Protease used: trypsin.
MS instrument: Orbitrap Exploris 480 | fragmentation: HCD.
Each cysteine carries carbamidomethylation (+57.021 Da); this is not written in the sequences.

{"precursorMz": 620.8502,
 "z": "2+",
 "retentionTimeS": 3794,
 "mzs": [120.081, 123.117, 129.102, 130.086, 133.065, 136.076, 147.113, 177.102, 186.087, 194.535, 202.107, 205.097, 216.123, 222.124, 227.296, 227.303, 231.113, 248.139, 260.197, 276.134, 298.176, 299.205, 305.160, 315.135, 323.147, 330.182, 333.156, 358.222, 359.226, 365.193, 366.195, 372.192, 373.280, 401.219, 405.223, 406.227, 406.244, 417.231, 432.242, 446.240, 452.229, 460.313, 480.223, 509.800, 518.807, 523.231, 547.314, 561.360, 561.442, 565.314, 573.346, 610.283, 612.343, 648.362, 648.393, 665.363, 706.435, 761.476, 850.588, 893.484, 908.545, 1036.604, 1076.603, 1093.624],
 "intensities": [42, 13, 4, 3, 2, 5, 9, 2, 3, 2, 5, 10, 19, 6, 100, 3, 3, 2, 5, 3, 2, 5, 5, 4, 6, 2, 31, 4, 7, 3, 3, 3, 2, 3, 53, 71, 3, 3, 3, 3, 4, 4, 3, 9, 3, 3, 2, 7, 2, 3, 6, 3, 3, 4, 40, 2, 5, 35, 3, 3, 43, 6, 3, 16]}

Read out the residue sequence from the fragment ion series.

Precursor record: m/z 620.8502 | charge 2+ | neutral mass 1239.686 Da.

For the y series, read from the C-terminus and start from water plus a proton (19.018):
y1 147.113: +128.095 = K
y2 260.197: +113.084 = L/I
y3 373.280: +113.083 = L/I
y4 460.313: +87.033 = S
y5 561.360: +101.047 = T
y6 648.393: +87.033 = S
y7 761.476: +113.083 = L/I
y8 908.545: +147.069 = F
y9 1036.604: +128.059 = Q
y10 1093.624: +57.020 = G
Beyond the last y ion, up to the whole peptide (MH+): 147.07 = F

b series, read from the N-terminus, starting from a proton (1.007):
b2 205.097: +204.090 = perhaps F + G (order unknown)
b3 333.156: +128.059 = Q
b4 480.223: +147.067 = F

FGQFLSTSLLK, calculated mass 1239.686 Da, is the peptide that was matched. Telling L from I takes more than these masses.

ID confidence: 99%
Marked peaks: 908.545 -> y_8; 120.081 -> immonium F; 648.393 -> y_6; 761.476 -> y_7; 333.156 -> b_3; 1093.624 -> y_10; 205.097 -> b_2; 509.800 -> y_9-H2O++; 147.113 -> y_1; 561.360 -> y_5; 1036.604 -> y_9; 305.160 -> a_3; 260.197 -> y_2; 460.313 -> y_4; 129.102 -> y_1-H2O; 452.229 -> a_4; 1076.603 -> y_10-NH3; 276.134 -> int QF; 518.807 -> y_9++; 480.223 -> b_4; 186.087 -> int GQ; 446.240 -> int GQFL; 130.086 -> y_1-NH3; 612.343 -> p-NH3++; 547.314 -> y_10++; 177.102 -> a_2; 248.139 -> int QF-CO; 373.280 -> y_3